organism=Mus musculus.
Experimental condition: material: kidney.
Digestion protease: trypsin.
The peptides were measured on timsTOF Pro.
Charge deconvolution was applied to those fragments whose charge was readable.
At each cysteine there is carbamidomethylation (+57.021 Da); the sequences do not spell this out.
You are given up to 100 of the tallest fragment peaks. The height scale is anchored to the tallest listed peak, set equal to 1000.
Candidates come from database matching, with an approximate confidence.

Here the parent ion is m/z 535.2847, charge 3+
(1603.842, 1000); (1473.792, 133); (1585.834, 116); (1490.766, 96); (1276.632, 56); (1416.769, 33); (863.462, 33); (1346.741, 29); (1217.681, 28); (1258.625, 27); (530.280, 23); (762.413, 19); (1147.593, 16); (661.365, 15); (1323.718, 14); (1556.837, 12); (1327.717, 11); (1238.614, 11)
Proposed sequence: IK[+86.0368]EFHTTGLAWSK (90%)
Modified residues: hydroxyisobutyrylation on K2
Calculated mass: 1602.8406 Da
Error: -5.2 ppm
Matched intensity: 75%
Cleavages seen: 6 of 12
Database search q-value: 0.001
Protein: Adenylyl cyclase-associated protein 1 (Cap1, P40124)
Residues: 196-208
Species: Mus musculus
Specificity: one end was not made by the enzyme
Residues whose order the peaks leave open: F4-H5, G8-K13
Ion assignments:
parent: 1603.842
y12: 1490.766
y11: 1276.632
y8: 863.462
y11-H2O: 1258.625
y7: 762.413
y10: 1147.593
y6: 661.365